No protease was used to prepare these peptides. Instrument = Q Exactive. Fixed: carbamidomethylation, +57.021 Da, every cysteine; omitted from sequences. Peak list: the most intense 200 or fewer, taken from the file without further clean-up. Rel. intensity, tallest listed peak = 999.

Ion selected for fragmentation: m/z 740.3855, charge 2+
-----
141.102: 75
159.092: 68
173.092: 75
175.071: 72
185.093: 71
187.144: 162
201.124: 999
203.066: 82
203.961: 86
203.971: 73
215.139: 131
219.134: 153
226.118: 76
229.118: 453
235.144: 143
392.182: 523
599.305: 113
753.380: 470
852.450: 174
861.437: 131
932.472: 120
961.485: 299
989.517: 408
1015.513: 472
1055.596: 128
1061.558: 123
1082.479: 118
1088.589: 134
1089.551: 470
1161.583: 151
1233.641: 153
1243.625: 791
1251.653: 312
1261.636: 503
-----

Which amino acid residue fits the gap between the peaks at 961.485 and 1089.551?
Between the peaks lies a gap of 128.066, matching glutamine (Q), for which the residue mass is 128.059.

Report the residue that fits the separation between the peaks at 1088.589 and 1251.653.
The peaks are 163.064 apart, matching tyrosine (Y) with residue mass 163.063.

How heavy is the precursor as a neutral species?
Using (m/z − 1.00728) × 2, the mass is 1478.756 Da.

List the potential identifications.
DIYVWRGAQATLS
Chance of being right: 99%

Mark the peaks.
[(159.092, "immonium W"), (173.092, "int. AT"), (187.144, "int. TL-CO"), (201.124, "a2"), (215.139, "int. TL"), (219.134, "y2"), (229.118, "b2"), (392.182, "b3"), (961.485, "b8"), (989.517, "y9"), (1061.558, "a9"), (1088.589, "y10"), (1089.551, "b9"), (1233.641, "y11-H2O"), (1243.625, "b11-H2O"), (1251.653, "y11"), (1261.636, "b11")]

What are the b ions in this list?
b2, b3, b8, b9 and b11.

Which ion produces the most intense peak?
m/z 201.124 is a2: the first 2 residues (DI), charge 1+, minus CO.

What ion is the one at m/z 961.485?
The signal at m/z 961.485 corresponds to b8, namely the first 8 residues (DIYVWRGA), charge 1+.